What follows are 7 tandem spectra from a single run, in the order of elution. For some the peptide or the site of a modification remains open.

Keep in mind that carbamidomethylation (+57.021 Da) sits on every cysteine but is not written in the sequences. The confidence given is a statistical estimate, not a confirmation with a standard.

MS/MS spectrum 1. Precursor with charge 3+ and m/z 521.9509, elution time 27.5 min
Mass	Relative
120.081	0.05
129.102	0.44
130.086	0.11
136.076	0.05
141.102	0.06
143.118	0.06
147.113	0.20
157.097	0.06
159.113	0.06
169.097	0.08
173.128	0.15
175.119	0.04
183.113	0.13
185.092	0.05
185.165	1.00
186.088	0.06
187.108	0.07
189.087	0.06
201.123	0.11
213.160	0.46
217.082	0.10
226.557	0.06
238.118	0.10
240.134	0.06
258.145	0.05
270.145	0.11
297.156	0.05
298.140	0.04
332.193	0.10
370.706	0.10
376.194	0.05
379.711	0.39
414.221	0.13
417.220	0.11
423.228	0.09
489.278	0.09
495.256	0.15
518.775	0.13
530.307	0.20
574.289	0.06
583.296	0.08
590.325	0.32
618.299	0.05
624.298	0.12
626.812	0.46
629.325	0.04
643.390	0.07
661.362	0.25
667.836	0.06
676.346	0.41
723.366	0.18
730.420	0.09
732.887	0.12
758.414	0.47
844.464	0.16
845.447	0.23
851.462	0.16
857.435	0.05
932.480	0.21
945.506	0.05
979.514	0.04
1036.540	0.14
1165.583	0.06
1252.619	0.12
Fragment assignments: {"y(1)-H2O": 129.10, "y(1)-NH3": 130.09, "Imm-Y": 136.08, "y(1)": 147.11, "int. VS-CO": 159.11, "int. VS-H2O": 169.10, "a(2)": 185.17, "int. GQ": 186.09, "int. VS": 187.11, "int. SE-CO": 189.09, "b(2)": 213.16, "int. SE": 217.08, "y(2)-NH3": 258.15, "y(3)": 332.19, "y(4)": 495.26, "y(9)^2": 518.78, "y(10)-H2O^2": 574.29, "y(10)^2": 583.30, "y(11)-NH3^2": 618.30, "y(5)": 624.30, "y(11)^2": 626.81, "y(12)-NH3^2": 667.84, "y(12)^2": 676.35, "y(6)": 723.37, "y(13)^2": 732.89, "y(7)": 851.46, "y(8)": 979.51, "y(9)": 1036.54, "y(10)": 1165.58, "y(11)": 1252.62}
Proposed peptide: VLVSEGQKVEYGQK, probability 99%
Precursor mass error: +0.3 ppm

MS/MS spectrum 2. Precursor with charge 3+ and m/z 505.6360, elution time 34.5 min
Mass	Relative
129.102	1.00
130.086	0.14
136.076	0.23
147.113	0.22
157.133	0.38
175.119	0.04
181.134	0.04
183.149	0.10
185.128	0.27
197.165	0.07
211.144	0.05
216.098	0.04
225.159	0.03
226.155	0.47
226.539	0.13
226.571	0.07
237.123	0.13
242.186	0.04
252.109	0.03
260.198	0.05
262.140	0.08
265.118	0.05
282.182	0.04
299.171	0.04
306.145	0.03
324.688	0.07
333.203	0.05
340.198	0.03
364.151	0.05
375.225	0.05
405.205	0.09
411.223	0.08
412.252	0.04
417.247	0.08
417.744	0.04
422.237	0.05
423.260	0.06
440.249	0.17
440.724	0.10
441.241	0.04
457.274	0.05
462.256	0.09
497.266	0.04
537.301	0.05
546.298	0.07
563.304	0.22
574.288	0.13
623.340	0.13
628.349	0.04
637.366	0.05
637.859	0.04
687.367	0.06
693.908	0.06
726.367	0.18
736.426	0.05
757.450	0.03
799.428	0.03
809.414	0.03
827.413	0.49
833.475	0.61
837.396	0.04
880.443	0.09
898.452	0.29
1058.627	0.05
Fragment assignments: {"y(1)-H2O": 129.10, "y(1)-NH3": 130.09, "Imm-Y": 136.08, "y(1)": 147.11, "b(2)-NH3": 225.16, "b(2)": 242.19, "y(2)": 260.20, "int. PIA": 282.18, "b(6)-NH3^2": 333.20, "int. NPK": 340.20, "int. AEY": 364.15, "int. PIAE": 411.22, "y(7)^2": 417.25, "y(3)": 423.26, "b(4)-NH3": 440.25, "b(4)": 457.27, "b(5)-NH3": 537.30, "int. PIAEY": 574.29, "y(5)": 623.34, "b(11)^2": 628.35, "y(11)^2": 637.37, "int. PIAEYI": 687.37, "y(12)^2": 693.91, "y(6)": 736.43, "y(7)": 833.48, "y(9)": 1058.63}
Proposed peptide: KITNPKPIAEYIK, probability 99%
Precursor mass error: -0.4 ppm
Likely also present: LATYTSLDK, 2+, precursor 506.27. Ions: b(2) 185.13, y(2) 262.14, y(3) 375.23, y(4) 462.26, y(5) 563.30, y(6) 726.37, y(7) 827.41, y(8) 898.45

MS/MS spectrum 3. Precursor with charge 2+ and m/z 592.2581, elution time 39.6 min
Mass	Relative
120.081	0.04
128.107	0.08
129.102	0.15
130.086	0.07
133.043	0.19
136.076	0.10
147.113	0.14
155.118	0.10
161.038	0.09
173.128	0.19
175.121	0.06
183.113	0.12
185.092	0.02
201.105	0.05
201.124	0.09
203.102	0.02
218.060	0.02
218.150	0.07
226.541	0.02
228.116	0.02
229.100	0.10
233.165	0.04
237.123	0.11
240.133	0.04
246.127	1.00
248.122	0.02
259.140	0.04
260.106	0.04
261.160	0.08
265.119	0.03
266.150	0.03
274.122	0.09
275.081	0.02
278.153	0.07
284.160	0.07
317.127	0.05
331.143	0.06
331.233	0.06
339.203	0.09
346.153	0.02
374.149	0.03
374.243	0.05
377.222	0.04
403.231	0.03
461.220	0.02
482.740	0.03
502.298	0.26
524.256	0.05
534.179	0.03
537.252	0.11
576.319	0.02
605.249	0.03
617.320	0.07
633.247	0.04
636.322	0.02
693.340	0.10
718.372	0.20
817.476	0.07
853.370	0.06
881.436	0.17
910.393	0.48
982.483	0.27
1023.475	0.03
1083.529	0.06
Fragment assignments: {"y(1)-H2O": 129.10, "y(1)-NH3": 130.09, "a(1)": 133.04, "y(1)": 147.11, "int. GC": 218.06, "a(2)": 246.13, "int. VC": 260.11, "b(2)": 274.12, "int. GCG": 275.08, "y(2)": 278.15, "int. CGV": 317.13, "b(3)": 331.14, "int. GCGV": 374.15, "y(3)": 377.22, "y(4)": 537.25, "y(5)": 636.32, "y(6)": 693.34, "y(7)": 853.37, "y(8)": 910.39, "y(9)": 1023.48}
Proposed peptide: CIGCGVCVMK, probability 99%
Precursor mass error: -0.1 ppm

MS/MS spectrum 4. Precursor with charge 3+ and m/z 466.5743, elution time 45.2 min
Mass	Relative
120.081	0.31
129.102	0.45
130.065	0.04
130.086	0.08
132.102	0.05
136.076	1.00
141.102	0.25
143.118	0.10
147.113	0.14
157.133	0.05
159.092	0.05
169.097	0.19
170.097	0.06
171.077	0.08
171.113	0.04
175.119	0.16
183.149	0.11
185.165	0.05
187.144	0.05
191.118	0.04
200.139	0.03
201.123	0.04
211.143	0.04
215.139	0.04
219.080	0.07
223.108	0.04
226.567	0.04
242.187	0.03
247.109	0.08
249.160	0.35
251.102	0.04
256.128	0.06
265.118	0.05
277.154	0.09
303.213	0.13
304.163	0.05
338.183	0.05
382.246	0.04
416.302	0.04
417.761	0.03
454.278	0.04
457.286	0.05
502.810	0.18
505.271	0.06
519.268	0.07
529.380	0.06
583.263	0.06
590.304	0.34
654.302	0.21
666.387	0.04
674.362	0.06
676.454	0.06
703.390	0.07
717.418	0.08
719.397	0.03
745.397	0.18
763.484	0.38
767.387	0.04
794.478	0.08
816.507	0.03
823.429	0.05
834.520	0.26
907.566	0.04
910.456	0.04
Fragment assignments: {"Imm-Y": 136.08, "y(1)": 175.12, "a(2)": 219.08, "y(2)": 303.21, "y(4)": 505.27, "y(7)": 910.46}
Proposed peptide: DMLKEYLSDKR, probability 70%

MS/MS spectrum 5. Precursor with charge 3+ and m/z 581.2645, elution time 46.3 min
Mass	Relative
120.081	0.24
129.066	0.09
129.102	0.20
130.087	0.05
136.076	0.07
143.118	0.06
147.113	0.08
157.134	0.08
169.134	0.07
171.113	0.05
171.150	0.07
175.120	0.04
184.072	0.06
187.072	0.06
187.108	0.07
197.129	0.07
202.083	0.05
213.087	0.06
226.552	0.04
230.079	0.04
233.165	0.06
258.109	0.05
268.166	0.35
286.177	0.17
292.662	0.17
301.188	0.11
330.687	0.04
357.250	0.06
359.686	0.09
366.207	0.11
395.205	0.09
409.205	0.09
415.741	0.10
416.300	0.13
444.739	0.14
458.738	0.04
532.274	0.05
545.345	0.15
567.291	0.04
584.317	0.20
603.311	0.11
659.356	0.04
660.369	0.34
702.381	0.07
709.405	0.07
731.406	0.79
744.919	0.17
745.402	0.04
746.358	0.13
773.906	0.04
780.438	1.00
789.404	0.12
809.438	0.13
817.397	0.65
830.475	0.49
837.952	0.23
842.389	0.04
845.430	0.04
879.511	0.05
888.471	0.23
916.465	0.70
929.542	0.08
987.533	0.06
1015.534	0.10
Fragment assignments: {"Imm-F": 120.08, "y(1)-H2O": 129.10, "y(1)-NH3": 130.09, "y(1)": 147.11, "a(2)": 202.08, "b(2)": 230.08}
Proposed peptide: NDPDFTWEKTDM(ox)VK, probability 60%

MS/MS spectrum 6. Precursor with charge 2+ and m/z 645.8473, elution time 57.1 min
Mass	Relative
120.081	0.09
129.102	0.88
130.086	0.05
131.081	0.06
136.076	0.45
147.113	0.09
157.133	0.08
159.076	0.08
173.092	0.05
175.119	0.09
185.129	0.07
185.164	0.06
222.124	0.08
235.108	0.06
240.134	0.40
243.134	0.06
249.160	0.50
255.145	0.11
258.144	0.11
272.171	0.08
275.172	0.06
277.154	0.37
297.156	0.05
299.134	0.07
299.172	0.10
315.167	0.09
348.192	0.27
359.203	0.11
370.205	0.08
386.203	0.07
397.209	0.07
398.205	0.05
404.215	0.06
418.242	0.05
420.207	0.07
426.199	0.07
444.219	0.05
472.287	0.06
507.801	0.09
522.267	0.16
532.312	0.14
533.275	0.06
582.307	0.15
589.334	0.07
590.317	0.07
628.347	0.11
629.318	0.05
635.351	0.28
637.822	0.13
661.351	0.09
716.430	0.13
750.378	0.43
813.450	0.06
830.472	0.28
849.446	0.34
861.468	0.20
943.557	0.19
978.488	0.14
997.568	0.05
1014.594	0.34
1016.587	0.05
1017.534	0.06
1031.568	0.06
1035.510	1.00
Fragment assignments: {"y(1)-H2O": 129.10, "y(1)-NH3": 130.09, "a(2)": 131.08, "y(1)": 147.11, "b(2)": 159.08, "b(4)-H2O": 299.13, "y(3)-H2O": 315.17, "y(4)": 420.21, "y(6)": 590.32, "y(7)": 661.35, "y(9)": 861.47, "y(11)": 1031.57}
Proposed peptide: SATGISLAGISEGK, probability 90%
Precursor mass error: -2.1 ppm

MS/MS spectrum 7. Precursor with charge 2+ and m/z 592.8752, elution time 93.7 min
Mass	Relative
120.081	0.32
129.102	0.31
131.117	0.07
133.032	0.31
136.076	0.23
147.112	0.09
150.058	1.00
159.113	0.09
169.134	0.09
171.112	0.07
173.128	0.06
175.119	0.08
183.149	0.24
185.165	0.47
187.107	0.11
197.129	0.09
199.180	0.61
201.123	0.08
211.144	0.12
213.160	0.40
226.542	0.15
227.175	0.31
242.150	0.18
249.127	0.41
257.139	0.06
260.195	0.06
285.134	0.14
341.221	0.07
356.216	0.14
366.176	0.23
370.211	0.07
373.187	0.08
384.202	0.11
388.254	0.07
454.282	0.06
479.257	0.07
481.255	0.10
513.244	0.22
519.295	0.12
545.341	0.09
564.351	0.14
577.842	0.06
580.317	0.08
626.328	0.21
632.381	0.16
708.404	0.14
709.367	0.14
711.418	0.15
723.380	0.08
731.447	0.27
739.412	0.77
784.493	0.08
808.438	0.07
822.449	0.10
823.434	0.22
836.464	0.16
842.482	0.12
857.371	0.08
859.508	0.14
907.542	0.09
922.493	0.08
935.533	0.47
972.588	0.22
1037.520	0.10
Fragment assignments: {"y(1)-H2O": 129.10, "y(1)": 147.11, "a(2)": 185.17, "b(2)": 213.16, "y(2)": 260.20, "y(3)": 388.25, "y(4)": 519.30, "y(5)": 632.38, "y(6)": 731.45, "y(7)-NH3": 842.48, "y(7)": 859.51, "b(8)-H2O": 907.54, "y(8)": 972.59}
Proposed peptide: VLLQVLMQLK, probability 99%
Precursor mass error: -0.3 ppm

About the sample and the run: The sample originates from Fervidobacterium pennivorans DSM 9078. Protease for the digest: trypsin. The measurements were made on Orbitrap Exploris 480.